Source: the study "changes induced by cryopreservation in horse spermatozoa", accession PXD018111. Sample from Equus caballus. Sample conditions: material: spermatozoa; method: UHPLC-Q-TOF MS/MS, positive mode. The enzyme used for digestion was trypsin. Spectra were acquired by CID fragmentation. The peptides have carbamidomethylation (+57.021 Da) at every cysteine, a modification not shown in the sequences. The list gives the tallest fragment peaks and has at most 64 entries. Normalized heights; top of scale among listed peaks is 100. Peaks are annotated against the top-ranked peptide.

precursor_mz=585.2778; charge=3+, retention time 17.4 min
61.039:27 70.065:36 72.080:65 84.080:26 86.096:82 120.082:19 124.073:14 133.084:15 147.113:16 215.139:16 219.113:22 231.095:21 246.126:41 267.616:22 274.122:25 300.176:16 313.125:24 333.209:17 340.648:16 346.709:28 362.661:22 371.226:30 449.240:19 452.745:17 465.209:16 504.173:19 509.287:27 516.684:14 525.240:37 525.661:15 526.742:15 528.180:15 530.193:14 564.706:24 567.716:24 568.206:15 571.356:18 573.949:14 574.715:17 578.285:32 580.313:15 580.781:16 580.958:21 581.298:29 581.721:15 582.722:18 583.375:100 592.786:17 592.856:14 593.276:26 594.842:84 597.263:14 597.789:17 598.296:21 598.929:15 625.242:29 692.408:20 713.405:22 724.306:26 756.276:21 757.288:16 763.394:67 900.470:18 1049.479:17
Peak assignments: 147.113 -> y1 | 713.405 -> y6 | 528.180 -> b4 | 625.242 -> b5 | 313.125 -> b5++ | 756.276 -> b6 | 70.065 -> P immonium | 72.080 -> V immonium | 84.080 -> K-NH3 immonium | 86.096 -> L/I immonium
Ranking:
1. THECPMVADPCVLPK [80%]
2. none of these [20%]
Neutral mass: 1752.812 Da